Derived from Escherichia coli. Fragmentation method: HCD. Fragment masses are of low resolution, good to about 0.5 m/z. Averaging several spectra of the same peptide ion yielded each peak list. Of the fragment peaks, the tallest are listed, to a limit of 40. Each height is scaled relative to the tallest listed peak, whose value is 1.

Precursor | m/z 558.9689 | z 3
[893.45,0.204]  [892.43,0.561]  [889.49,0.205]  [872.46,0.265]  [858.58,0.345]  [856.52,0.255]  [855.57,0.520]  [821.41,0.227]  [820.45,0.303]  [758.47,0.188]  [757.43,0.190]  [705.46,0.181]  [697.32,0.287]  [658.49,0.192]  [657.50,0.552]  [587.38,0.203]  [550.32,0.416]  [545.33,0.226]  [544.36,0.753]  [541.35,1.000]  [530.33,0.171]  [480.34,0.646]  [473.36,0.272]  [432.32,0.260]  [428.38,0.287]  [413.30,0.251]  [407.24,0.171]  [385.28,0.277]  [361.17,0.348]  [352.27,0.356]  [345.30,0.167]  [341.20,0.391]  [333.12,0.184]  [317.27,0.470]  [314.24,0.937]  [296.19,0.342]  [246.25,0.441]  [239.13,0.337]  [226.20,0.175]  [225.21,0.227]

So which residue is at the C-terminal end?
Arginine (R).

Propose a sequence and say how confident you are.
THLQPQDPTLAQAVR (almost certain, 99%)

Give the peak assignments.
239.13 → b2
345.30 → y3
352.27 → b3
428.38 → y8++
473.36 → y4
480.34 → b4
544.36 → y5
545.33 → y5 13C
657.50 → y6
658.49 → y6 13C
705.46 → b6
820.45 → b7
855.57 → y8
856.52 → y8 13C

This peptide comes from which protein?
Ferric siderophore reductase (fhuF, P39405), residues 16 to 30.